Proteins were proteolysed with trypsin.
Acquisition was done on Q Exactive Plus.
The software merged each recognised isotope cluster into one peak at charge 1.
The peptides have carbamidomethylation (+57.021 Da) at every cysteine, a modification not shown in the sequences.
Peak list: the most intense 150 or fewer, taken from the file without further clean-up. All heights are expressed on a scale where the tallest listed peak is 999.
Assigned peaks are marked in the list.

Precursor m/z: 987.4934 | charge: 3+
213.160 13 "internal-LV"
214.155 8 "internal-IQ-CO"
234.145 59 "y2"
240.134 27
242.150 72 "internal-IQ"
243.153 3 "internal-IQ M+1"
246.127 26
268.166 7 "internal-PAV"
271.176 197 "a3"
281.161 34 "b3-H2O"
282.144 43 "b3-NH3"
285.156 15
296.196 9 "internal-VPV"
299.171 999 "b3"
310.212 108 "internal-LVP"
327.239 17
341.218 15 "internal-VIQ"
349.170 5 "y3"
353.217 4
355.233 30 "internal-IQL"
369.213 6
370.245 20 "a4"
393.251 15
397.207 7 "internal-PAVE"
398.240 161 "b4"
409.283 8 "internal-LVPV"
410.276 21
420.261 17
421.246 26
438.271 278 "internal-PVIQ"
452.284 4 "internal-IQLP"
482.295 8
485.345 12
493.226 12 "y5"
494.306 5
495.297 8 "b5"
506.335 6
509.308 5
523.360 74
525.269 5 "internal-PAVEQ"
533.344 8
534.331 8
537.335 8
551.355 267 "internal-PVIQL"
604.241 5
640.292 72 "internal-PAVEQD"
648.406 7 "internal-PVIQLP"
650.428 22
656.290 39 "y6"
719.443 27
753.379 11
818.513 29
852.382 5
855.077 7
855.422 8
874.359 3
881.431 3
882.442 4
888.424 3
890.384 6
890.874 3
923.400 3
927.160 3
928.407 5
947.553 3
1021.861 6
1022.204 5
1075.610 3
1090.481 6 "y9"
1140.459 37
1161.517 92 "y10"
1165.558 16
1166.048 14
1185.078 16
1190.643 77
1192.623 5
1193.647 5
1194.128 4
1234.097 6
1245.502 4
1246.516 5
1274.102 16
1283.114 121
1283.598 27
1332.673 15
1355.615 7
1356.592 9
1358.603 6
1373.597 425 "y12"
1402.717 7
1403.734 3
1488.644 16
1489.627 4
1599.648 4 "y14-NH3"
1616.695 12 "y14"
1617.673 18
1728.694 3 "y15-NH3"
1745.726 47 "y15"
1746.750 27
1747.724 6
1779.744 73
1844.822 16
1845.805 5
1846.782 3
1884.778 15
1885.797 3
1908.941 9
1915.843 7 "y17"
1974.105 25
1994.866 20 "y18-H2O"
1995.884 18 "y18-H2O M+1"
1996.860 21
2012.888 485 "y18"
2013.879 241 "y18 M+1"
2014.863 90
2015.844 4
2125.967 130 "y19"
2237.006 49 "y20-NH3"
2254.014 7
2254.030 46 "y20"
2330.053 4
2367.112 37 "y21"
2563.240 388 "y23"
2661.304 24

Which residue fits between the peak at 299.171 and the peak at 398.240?
The observed gap, 99.069, agrees with the residue mass of valine (V), 99.068.

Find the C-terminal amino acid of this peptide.
K, lysine.

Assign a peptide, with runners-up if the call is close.
NALVPVIQLPAVEQDPDAYRDYGSDSK
Confidence in the match: 0.99

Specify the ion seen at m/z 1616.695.
Peak m/z 1616.695 -> y14: the last 14 residues (QDPDAYRDYGSDSK), charge 1+.

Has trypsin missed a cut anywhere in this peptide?
The enzyme failed to cut after R20, giving a count of 1.